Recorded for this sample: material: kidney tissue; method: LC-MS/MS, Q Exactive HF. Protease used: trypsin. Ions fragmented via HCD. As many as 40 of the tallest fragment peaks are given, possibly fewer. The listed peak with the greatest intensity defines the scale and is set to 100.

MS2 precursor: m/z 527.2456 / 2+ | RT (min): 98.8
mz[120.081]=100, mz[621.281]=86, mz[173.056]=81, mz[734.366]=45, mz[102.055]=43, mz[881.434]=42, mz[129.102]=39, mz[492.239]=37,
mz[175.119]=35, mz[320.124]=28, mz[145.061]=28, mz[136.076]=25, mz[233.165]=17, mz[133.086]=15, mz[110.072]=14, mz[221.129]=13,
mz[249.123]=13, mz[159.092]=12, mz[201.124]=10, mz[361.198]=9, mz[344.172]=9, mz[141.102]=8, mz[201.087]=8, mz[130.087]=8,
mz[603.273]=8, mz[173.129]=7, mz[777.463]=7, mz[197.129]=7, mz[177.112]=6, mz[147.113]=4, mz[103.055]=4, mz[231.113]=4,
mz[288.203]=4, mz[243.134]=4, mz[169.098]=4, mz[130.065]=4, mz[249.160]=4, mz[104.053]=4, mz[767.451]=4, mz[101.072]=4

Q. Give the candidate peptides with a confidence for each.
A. (carb)-EFIEMWR
Confidence: confident, 99%

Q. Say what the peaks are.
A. 120.081 (immonium F); 621.281 (y4); 173.056 (b1); 734.366 (y5); 102.055 (immonium E); 881.434 (y6); 492.239 (y3); 175.119 (y1); 320.124 (b2); 145.061 (a1); 159.092 (immonium W); 361.198 (y2); 344.172 (y2-NH3); 603.273 (y4-H2O); 243.134 (internal IE); 104.053 (immonium M)

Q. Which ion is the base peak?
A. m/z 120.081 is labelled immonium F, which refers to the immonium ion of phenylalanine.

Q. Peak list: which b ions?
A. b1 and b2.